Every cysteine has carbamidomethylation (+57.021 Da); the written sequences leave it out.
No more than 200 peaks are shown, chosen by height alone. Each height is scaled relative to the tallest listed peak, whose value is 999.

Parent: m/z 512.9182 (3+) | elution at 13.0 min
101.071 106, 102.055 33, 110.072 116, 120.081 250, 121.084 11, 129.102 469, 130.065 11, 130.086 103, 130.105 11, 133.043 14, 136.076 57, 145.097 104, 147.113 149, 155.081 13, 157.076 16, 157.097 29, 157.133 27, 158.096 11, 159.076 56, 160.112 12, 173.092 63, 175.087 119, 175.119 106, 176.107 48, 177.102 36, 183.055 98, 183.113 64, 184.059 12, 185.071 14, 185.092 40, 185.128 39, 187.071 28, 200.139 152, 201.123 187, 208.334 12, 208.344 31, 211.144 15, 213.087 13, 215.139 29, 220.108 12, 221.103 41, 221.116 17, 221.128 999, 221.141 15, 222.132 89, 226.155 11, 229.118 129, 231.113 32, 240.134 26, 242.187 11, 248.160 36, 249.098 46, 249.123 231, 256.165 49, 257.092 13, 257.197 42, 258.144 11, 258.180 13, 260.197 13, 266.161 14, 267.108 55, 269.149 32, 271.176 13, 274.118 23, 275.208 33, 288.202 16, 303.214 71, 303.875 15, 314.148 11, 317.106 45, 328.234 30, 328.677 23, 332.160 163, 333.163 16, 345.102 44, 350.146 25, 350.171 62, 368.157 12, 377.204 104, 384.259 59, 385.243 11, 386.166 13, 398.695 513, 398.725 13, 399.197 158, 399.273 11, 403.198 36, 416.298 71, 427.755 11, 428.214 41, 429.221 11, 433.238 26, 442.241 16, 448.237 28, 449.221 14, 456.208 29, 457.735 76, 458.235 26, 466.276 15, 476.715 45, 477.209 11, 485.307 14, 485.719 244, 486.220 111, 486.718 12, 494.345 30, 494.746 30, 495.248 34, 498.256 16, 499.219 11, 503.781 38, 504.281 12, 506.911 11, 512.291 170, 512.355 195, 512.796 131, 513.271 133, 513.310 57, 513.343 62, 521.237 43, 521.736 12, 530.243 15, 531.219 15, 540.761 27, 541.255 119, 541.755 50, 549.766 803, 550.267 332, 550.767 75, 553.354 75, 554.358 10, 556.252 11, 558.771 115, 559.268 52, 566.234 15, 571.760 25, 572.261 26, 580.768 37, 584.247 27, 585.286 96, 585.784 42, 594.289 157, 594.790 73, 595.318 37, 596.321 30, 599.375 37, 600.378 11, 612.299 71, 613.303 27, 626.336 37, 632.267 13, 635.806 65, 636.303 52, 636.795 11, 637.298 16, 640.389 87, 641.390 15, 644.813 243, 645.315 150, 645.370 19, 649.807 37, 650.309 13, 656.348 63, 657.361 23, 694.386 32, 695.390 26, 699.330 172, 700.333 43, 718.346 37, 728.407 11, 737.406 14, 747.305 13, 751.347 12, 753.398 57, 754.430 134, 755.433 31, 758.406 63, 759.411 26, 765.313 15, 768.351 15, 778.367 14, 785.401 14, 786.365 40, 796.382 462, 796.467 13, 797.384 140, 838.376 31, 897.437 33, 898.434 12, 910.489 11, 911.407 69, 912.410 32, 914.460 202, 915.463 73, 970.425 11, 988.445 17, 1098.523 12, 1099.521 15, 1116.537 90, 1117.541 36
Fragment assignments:
mz,ion
147.113,y1
303.214,y2
416.298,y3
553.354,y4
640.389,y5
754.430,y6
914.460,y7
457.735,y7^2
1116.537,y8
558.771,y8^2
594.289,y9^2
644.813,y10^2
718.346,y11^2
249.123,b2
350.171,b3
129.102,y1-H2O
130.086,y1-NH3
399.273,y3-NH3
200.139,y3-NH3^2
737.406,y6-NH3
897.437,y7-NH3
449.221,y7-NH3^2
1098.523,y8-H2O
549.766,y8-H2O^2
585.286,y9-H2O^2
635.806,y10-H2O^2
231.113,b2-H2O
332.160,b3-H2O
403.198,b4-H2O
221.128,a2
506.911,prec-H2O^3
145.097,int. TA-CO
155.081,int. TA-H2O
173.092,int. TA
274.118,int. AW[+15.9949]
110.072,immonium H
120.081,immonium F
133.043,immonium C(cam)
121.084,immonium F 13C
130.105,y1-H2O 13C
222.132,a2 13C
333.163,b3-H2O 13C
458.235,y7^2 13C
550.267,y8-H2O^2 13C
550.767,y8-H2O^2 13C2
554.358,y4 13C
559.268,y8^2 13C
585.784,y9-H2O^2 13C
594.790,y9^2 13C
636.303,y10-H2O^2 13C
641.390,y5 13C
645.315,y10^2 13C
755.433,y6 13C
898.434,y7-NH3 13C
915.463,y7 13C
1099.521,y8-H2O 13C
1117.541,y8 13C
Likeliest peptide: TFTAW[+15.9949]CNSHLRK
Confidence in the match: highly likely
Elemental formula: C67H101N21O19S
Theoretical neutral mass: 1535.7303 Da
Intensity explained: 49%
Backbone bonds with an ion: 11 of 11
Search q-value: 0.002
Residues whose order the peaks leave open: none

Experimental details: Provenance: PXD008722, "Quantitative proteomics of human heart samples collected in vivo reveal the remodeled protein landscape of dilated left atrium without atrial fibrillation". The sample was taken from Homo sapiens. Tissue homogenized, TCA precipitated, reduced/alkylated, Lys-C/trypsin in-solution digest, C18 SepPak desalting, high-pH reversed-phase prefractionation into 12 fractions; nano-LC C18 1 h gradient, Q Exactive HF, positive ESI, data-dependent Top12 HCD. The sample: material: right atrium biopsy; clinical group: mitral valve regurgitation; fraction: 7. The peptides come from proteins digested with trypsin. Fragmentation by HCD.